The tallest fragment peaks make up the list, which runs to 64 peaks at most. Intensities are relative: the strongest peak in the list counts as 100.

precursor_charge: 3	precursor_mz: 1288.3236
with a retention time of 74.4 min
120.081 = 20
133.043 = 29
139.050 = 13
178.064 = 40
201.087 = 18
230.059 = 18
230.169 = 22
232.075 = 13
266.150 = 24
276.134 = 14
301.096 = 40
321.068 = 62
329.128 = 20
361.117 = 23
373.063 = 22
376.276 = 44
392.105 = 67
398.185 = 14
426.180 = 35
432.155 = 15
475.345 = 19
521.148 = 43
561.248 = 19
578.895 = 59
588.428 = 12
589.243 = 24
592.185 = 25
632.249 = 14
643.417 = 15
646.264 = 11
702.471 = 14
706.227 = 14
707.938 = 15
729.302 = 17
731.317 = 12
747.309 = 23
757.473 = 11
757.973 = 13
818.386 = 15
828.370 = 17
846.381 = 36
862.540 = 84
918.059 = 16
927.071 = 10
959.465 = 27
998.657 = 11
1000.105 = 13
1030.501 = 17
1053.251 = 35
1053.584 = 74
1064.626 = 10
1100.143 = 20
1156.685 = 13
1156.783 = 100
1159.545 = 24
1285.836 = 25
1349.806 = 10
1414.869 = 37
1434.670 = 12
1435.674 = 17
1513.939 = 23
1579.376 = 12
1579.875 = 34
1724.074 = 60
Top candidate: C(+57.02)C(+57.02)AEANPPAC(+57.02)YGTVLAEFQPLVEEPK(+229.16)NLVK(+229.16)
Posterior probability: 99%
Mods: carbamidomethylation on C1, carbamidomethylation on C2, carbamidomethylation on C10, a TMT 6/10/11-plex tag on K26 and a TMT 6/10/11-plex tag on K30
Formula: C165[13C]8H274N40[15N]2O51S3
Theoretical neutral mass: 3861.9509 Da
Precursor error: -0.5 ppm
Intensity explained: 68%
Bonds covered: 18 of 29
From protein: Albumin (Alb, P07724)
Position in protein: 384-413
Species: Mus musculus
Precursor neutral mass: 3861.949 Da
Labelled peaks:
120.081: F immonium
133.043: a1
201.087: int(AE)
230.169: cleaved tag
232.075: int(C(+57.02)A)
266.150: int(PPA)
276.134: int(FQ)
321.068: b2
329.128: int(PAC(+57.02))
361.117: int(C(+57.02)AE)
376.276: y1
392.105: b3
426.180: int(PPAC(+57.02))
432.155: int(C(+57.02)AEA)
475.345: y2
521.148: b4
578.895: y6²⁺
588.428: y3
589.243: int(PPAC(+57.02)Y)
592.185: b5
643.417: y7²⁺
646.264: int(PPAC(+57.02)YG)
702.471: y4
706.227: b6
707.938: y8²⁺
757.473: y9²⁺
757.973: y9²⁺ iso1
862.540: y11²⁺
918.059: y12-NH3²⁺
1000.105: y13²⁺
1064.626: y14²⁺
1100.143: y15²⁺
1156.685: y16²⁺
1156.783: y6
1285.836: y7
1414.869: y8
1513.939: y9
1579.376: y24²⁺
1579.875: y24²⁺ iso1
1724.074: y11

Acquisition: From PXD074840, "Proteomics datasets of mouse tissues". The specimen is from Mus musculus. Tissue lysis in RIPA, acetone precipitation, trypsin digestion, TMT11plex labelling, ZIC-HILIC glycopeptide enrichment; Vanquish Neo nanoLC, Orbitrap Exploris 240, DDA stepped HCD. Sample conditions: strain: C57BL/6N; sex: male and female mixed in TMT set. Digest: trypsin. Tandem mass spectra were obtained on Orbitrap Exploris 240 by means of HCD fragmentation.